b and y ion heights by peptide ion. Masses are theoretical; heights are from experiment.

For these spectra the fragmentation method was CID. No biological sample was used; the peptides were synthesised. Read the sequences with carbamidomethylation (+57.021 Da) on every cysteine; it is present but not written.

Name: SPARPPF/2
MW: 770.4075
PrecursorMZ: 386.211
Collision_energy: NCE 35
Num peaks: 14
166.086 5 y1
185.092 20 b2
255.145 4 b5²⁺
256.129 7 b3
263.139 2 y2
294.169 3 y5²⁺
303.672 9 b6²⁺
342.695 100 y6²⁺
360.192 37 y3
412.230 33 b4
509.283 2 b5
516.293 13 y4
587.330 71 y5
684.383 2 y6

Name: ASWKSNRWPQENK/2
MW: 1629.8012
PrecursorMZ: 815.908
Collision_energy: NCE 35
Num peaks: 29
261.156 8 y2
337.666 2 b6²⁺
345.156 5 b3
390.198 6 y3
473.251 5 b4
479.249 2 y7²⁺
518.257 2 y4
536.270 2 y8²⁺
557.283 5 b9²⁺
560.283 4 b5
579.786 4 y9²⁺
615.310 86 y5
621.312 5 b10²⁺
643.834 20 y10²⁺
674.326 2 b6
685.834 23 b11²⁺
736.873 32 y11²⁺
742.855 64 b12²⁺
780.389 24 y12²⁺
801.389 26 y6
830.427 36 b7
957.490 12 y7
1016.506 100 b8
1071.533 17 y8
1113.559 7 b9
1158.565 62 y9
1241.617 20 b10
1286.660 5 y10
1370.660 37 b11

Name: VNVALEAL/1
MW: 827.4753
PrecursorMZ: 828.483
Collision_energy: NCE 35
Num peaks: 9
313.187 2 b3
384.224 3 b4
445.266 3 y4
497.308 13 b5
516.303 2 y5
615.371 5 y6
626.351 60 b6
697.388 100 b7
729.414 3 y7

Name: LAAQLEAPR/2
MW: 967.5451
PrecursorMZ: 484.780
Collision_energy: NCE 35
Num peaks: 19
175.119 4 y1
185.128 23 b2
256.166 12 b3
272.172 30 y2
293.171 1 y5²⁺
343.209 50 y3
357.201 7 y6²⁺
384.224 39 b4
392.719 52 y7²⁺
428.238 10 y8²⁺
472.251 100 y4
497.308 19 b5
585.336 70 y5
626.351 33 b6
697.388 20 b7
713.394 30 y6
784.431 62 y7
794.441 3 b8
855.468 10 y8

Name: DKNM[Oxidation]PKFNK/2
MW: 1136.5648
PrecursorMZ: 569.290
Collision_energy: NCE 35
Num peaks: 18
244.129 12 b2
261.156 6 y2
317.190 3 y5²⁺
358.172 6 b3
408.224 12 y3
439.215 3 b7²⁺
447.729 11 y7²⁺
496.237 11 b8²⁺
505.208 40 b4
511.776 100 y8²⁺
536.319 6 y4
602.260 1 b5
633.372 29 y5
730.355 10 b6
780.407 10 y6
877.424 9 b7
894.450 23 y7
991.467 10 b8

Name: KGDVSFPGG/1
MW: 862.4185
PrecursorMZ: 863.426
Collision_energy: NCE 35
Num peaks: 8
301.151 2 b3
377.182 2 y4
400.219 7 b4
487.251 5 b5
563.282 1 y6
634.320 100 b6
731.372 6 b7
788.394 6 b8

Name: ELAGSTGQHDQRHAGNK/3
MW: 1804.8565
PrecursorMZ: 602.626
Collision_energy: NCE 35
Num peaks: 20
243.134 6 b2
405.720 100 y7²⁺
441.209 2 b9²⁺
458.225 2 b5
463.234 17 y8²⁺
498.723 5 b10²⁺
526.273 6 y5
531.763 3 y9²⁺
562.752 6 b11²⁺
624.303 21 y11²⁺
674.827 13 y12²⁺
709.332 2 b13²⁺
718.343 8 y13²⁺
746.854 37 y14²⁺
773.361 6 b15²⁺
782.372 67 y15²⁺
810.433 1 y7
830.383 6 b16²⁺
881.411 2 b9
996.438 14 b10